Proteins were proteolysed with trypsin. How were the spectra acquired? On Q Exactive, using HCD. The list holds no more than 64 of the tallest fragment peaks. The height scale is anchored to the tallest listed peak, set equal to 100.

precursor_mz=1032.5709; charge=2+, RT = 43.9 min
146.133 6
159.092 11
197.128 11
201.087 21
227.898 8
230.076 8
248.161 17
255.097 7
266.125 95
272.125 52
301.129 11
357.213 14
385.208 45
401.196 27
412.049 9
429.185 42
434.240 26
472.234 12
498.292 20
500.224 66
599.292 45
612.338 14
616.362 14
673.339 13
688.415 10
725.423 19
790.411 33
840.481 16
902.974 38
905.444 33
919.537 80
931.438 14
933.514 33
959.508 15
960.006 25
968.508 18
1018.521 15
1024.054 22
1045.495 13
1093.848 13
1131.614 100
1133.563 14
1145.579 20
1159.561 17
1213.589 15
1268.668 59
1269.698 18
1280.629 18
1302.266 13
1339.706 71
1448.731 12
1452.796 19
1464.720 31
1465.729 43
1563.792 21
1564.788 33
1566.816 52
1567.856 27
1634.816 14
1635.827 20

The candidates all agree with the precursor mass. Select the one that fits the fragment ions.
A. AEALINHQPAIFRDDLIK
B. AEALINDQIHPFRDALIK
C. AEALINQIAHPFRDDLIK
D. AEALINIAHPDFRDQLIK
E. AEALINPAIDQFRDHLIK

AEALINIAHPDFRDQLIK, listed as D.

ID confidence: secure
Labelled peaks: 616.362 (y5+), 919.537 (y7+), 1131.614 (y9+), 1268.668 (y10+), 1339.706 (y11+), 1452.796 (y12+), 1566.816 (y13+), 840.481 (y14++), 201.087 (b2+), 272.125 (b3+), 385.208 (b4+), 498.292 (b5+), 612.338 (b6+), 725.423 (b7+), 933.514 (b9+), 1145.579 (b11+), 1563.792 (b14+), 902.974 (b16++), 959.508 (b17++), 357.213 (a4+), 1024.054 (prec-NH3++), 960.006 (b17++ isotope), 1564.788 (b14+ isotope)